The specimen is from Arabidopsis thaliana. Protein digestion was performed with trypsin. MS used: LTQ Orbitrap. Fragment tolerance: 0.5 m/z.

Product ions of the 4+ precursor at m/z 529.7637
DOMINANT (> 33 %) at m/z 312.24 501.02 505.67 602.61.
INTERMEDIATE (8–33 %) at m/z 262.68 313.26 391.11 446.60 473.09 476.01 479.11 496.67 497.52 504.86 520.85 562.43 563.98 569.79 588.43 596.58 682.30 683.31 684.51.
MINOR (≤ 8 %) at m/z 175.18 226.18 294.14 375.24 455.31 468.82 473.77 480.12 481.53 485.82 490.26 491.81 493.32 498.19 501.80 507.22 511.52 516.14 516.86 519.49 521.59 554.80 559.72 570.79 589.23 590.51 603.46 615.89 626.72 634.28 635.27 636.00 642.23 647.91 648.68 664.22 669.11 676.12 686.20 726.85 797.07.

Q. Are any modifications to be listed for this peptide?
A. Yes: acetylation on the N-terminus and phosphorylation on S8.

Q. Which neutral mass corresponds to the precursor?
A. 2115.026 Da, which is the difference m/z − 1.00728 multiplied by 4.

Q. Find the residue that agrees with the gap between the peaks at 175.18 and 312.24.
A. The spacing comes out at 137.06. That corresponds to histidine (H), residue mass 137.06.

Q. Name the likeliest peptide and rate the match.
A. [+42.0106]-SSHTNLPS[+79.9663]PKPVPKPDHR (firm)

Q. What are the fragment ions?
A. 505.67 -> precursor-H3PO4^4+, 602.61 -> b16^3+, 312.24 -> y2, 479.11 -> y12^3+, 682.30 -> b6, 684.51 -> b12^2+, 588.43 -> y15^3+, 446.60 -> y11^3+ or y12-H3PO4^3+, 262.68 -> y4^2+, 563.98 -> b15^3+, 683.31 -> b6 iso1, 455.31 -> b4, 175.18 -> y1